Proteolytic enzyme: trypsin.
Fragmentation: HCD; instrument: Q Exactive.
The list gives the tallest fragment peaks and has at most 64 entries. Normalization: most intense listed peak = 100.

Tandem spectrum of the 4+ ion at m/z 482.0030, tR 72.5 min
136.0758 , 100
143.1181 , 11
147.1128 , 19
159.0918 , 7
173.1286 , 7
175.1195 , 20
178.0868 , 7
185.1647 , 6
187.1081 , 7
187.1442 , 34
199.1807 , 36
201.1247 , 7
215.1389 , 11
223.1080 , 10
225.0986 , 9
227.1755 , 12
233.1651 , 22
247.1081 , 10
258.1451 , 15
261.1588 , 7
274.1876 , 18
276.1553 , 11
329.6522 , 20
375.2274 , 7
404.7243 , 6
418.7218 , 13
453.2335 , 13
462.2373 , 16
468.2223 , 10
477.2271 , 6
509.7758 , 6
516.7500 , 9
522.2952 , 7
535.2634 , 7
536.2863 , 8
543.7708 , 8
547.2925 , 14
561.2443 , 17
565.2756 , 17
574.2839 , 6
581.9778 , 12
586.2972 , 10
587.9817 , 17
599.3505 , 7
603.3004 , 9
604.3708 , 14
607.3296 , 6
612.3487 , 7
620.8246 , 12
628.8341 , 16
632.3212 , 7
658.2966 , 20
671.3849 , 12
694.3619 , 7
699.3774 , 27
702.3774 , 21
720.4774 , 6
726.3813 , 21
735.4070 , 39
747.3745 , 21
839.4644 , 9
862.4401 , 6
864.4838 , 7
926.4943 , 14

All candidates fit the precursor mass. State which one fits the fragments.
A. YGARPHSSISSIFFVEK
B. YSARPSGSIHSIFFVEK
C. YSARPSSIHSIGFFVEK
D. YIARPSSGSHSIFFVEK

YSARPSSIHSIGFFVEK, labeled C. Matched b and y ions by option: 6 for A, 6 for B, 10 for C and 7 for D.

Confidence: high, 99%
Assigned peaks: 136.0758 [imm. Y], 147.1128 [y1], 223.1080 [a2], 258.1451 [y2-H2O], 276.1553 [y2], 375.2274 [y3], 522.2952 [y4], 535.2634 [b10-NH3^2], 543.7708 [b10^2], 587.9817 [y16^3], 726.3813 [y6], 839.4644 [y7], 862.4401 [b8], 926.4943 [y8]